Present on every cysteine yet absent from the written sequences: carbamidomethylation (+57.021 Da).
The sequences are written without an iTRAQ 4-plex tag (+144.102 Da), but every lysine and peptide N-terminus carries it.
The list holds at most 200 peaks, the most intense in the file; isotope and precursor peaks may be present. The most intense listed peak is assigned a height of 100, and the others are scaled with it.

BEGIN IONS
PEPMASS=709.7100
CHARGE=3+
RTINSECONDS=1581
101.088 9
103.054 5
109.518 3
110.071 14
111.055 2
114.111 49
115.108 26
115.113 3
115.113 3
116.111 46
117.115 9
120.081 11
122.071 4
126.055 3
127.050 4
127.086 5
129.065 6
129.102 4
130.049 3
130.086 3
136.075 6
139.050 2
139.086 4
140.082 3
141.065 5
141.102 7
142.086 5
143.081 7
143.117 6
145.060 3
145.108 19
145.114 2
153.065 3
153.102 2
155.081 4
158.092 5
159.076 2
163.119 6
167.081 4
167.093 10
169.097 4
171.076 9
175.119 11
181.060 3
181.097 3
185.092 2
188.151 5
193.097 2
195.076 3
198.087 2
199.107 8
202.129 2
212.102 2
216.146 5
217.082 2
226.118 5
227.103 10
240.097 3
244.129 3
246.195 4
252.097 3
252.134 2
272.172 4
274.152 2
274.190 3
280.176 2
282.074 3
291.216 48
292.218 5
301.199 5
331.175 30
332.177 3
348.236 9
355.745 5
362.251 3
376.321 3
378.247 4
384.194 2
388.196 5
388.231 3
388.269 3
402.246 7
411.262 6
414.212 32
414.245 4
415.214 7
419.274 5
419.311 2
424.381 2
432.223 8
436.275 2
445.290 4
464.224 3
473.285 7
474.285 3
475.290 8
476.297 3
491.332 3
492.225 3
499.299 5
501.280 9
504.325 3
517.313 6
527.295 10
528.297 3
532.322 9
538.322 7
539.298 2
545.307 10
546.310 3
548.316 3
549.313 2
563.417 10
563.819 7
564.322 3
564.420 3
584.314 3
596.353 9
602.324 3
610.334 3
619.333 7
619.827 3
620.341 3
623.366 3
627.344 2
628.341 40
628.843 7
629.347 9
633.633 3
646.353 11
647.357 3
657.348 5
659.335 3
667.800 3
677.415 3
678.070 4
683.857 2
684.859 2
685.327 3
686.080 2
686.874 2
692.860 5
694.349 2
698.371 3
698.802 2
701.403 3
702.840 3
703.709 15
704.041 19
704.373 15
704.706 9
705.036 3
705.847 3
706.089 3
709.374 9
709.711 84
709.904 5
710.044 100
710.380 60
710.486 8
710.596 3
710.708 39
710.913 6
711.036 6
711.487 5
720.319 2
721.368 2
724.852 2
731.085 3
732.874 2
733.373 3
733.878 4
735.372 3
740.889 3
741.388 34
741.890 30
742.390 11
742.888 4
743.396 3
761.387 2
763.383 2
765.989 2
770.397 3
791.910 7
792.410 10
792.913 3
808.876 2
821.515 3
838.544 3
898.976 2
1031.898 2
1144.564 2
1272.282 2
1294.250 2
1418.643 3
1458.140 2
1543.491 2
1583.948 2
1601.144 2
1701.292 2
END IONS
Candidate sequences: {"ADTLTPEECQQFKK": "99%"}
Mass error: +1.8 ppm
Explained intensity: 62%
Bonds covered: 12 of 13
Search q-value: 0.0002
Neutral mass: 2126.108 Da
Interpreted peaks:
ion	m/z
tag reporter	114.11
tag reporter	115.11
tag reporter	115.11
tag reporter	115.11
tag reporter	116.11
tag reporter	117.12
immonium F	120.08
whole tag	145.11
internal TP-H2O	181.10
a1+	188.15
internal TP	199.11
b1+	216.15
internal DT	217.08
internal PE	227.10
y1-NH3+	274.19
y1+	291.22
y1+ isotope	292.22
b2+	331.18
b2+ isotope	332.18
y3++	355.75
y4-NH3++	411.26
b3-H2O+	414.21
b3-H2O+ isotope	415.21
b3+	432.22
y5-NH3++	475.29
a4+	517.31
b4-H2O+	527.30
b4-H2O+ isotope	528.30
b4+	545.31
b4+ isotope	546.31
y2+	563.42
y6++	563.82
y6++ isotope	564.32
y2+ isotope	564.42
y7-H2O++	619.33
y7-NH3++	619.83
y7++	628.34
y7++ isotope	628.84
y7++ 2nd isotope	629.35
b5+	646.35
b5+ isotope	647.36
y8-H2O++	683.86
y8++	692.86
p-H2O+++	703.71
p-H2O+++ isotope	704.04
p-H2O+++ 2nd isotope	704.37
p-H2O+++ 3rd isotope	704.71
p+++	709.71
p+++ isotope	710.04
p+++ 2nd isotope	710.38
y9-NH3++	732.87
y9-NH3++ isotope	733.37
y9-NH3++ 2nd isotope	733.88
y9++	741.39
y9++ isotope	741.89
y9++ 2nd isotope	742.39
y9++ 3rd isotope	742.89
y10++	791.91
y10++ isotope	792.41
y10++ 2nd isotope	792.91
y4-NH3+	821.52
y4+	838.54
y12++	898.98

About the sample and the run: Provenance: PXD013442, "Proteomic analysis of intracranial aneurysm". This one is from Homo sapiens. Sample conditions: material: brain vessel tissue; groups in itraq mix: control and three intracranial aneurysm subgroups (pooled). Digestion protease: trypsin. Instrument = LTQ Orbitrap; fragmentation = HCD.